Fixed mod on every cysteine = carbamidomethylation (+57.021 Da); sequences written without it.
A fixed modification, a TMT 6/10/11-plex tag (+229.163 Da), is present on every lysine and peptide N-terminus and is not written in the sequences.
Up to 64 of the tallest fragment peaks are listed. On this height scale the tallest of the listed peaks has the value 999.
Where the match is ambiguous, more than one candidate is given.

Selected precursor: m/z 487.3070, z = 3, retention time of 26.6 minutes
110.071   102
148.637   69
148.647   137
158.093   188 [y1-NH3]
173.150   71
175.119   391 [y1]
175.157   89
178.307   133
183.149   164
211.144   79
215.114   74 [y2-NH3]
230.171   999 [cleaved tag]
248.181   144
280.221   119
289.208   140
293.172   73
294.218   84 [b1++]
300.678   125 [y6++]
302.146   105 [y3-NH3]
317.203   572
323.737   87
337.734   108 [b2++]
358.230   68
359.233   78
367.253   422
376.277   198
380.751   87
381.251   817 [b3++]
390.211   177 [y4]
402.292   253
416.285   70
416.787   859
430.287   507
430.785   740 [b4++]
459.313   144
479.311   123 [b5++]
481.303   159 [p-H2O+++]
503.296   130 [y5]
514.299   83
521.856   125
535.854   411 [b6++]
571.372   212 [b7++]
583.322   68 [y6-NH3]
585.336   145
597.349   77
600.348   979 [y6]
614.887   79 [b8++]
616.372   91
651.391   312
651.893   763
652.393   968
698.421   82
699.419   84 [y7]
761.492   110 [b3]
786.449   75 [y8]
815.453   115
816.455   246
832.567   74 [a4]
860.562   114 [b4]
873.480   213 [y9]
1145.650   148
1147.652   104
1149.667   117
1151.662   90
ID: KSSVPIASGR (confidence 99%)
Molecular formula: C58[13C]8H116N16[15N]2O18
Theoretical neutral mass: 1458.8924 Da
Precursor error: +4.6 ppm
Share of listed intensity explained: 45%
Bonds covered: 9 of 9
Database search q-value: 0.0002

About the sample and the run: The sample analysed here came from Arabidopsis thaliana. Recorded for this sample: strain: Col-4; material: seedlings; genotype: wild type; medium: half-strength Murashige and Skoog, 1% sucrose, agar; fraction: 5. Digestion protease: trypsin. Spectra were acquired by HCD fragmentation; the instrument was Orbitrap Fusion Lumos.